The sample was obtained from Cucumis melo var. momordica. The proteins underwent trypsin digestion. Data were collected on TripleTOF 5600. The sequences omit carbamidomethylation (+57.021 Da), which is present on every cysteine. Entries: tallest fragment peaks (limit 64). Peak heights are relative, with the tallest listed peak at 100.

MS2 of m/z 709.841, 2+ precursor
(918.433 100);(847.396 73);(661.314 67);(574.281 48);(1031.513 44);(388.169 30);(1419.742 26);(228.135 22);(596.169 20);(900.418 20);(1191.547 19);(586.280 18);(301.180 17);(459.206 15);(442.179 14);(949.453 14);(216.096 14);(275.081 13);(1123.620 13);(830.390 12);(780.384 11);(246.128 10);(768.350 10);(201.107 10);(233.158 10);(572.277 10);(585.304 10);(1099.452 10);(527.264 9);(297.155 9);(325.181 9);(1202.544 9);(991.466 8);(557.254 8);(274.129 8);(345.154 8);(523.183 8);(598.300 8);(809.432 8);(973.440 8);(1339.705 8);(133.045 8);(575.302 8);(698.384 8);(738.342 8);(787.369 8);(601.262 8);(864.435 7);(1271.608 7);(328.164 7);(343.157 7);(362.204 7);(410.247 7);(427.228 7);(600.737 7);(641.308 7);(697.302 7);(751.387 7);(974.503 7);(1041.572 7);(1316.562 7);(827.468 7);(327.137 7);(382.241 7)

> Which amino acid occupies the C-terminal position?
K (lysine).

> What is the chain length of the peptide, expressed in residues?
Its length is 12 residues.

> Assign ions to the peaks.
y3+ at 362.204 | y5+ at 574.281 | y6+ at 661.314 | y7+ at 847.396 | y8+ at 918.433 | y9+ at 1031.513 | y10+ at 1191.547 | b2+ at 228.135 | b3+ at 388.169 | y5-NH3+ at 557.254 | y8-H2O+ at 900.418 | int NT at 216.096 | int NC at 275.081 | int AWS at 345.154 | int NCLA at 459.206 | Imm-C(cam) at 133.045

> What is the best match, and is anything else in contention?
1. INCLAWSPDNTK | very high, 99%

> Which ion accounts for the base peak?
At m/z 918.433 the ion is y8+, which denotes the last 8 residues (AWSPDNTK), charge 1+.

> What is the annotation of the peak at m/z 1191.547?
m/z 1191.547: y10+, the last 10 residues (CLAWSPDNTK), charge 1+.